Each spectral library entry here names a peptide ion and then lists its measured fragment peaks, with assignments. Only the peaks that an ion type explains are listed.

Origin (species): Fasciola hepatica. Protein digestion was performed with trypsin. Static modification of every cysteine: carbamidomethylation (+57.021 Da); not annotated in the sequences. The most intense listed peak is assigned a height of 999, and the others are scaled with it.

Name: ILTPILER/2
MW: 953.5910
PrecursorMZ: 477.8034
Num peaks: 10
199.1822 486 a2
227.1709 391 b2
304.1590 196 y2
328.2255 778 b3
355.7118 318 y6-18^2
364.7165 999 y6^2
417.2497 389 y3
530.3326 683 y4
728.4135 798 y6
841.5015 389 y7
Probability correct: 99%

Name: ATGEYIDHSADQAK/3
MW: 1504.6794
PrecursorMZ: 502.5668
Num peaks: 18
136.0786 65 imm Y
145.1000 81 a2
159.0755 39 int. TG
341.1516 39 b4-18
378.6902 42 y7^2
411.1626 52 int. DHSA
436.1927 55 y8^2
492.7388 90 y9^2
496.5612 184 p-18^3
619.3095 78 y6
638.8012 39 y11^2
756.3724 116 y7
871.3849 107 y8
1147.5375 233 y10
1315.5942 49 y12-18
1333.6053 999 y12
1416.6244 71 y13-18
1434.6418 165 y13
Probability correct: 99%